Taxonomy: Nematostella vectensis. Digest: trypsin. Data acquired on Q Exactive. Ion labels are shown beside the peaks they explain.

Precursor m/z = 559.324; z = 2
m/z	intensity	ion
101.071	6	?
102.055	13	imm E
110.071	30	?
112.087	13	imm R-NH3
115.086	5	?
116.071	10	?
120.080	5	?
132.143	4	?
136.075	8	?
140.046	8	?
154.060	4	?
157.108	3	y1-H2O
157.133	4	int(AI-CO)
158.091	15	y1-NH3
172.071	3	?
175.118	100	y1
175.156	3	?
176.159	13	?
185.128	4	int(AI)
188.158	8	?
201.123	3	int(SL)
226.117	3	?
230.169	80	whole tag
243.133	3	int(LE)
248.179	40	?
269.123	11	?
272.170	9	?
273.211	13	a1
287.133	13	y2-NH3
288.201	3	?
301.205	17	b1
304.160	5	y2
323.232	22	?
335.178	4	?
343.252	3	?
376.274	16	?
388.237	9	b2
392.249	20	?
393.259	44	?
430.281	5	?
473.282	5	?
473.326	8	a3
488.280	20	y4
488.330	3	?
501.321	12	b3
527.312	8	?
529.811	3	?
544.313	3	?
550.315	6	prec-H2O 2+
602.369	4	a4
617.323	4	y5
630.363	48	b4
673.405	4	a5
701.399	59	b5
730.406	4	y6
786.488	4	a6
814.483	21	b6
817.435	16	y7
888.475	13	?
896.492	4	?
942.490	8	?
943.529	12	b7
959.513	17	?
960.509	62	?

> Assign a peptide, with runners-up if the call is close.
  (+229.16)-ASLEAIER (prob. 0.99)

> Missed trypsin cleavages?
Count: 0.

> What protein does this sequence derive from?
carnitine O-palmitoyltransferase (NEMVEDRAFT_v1g236240, A7T5N0), residues 419 to 426.

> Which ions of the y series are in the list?
y1, y2, y4, y5, y6 and y7.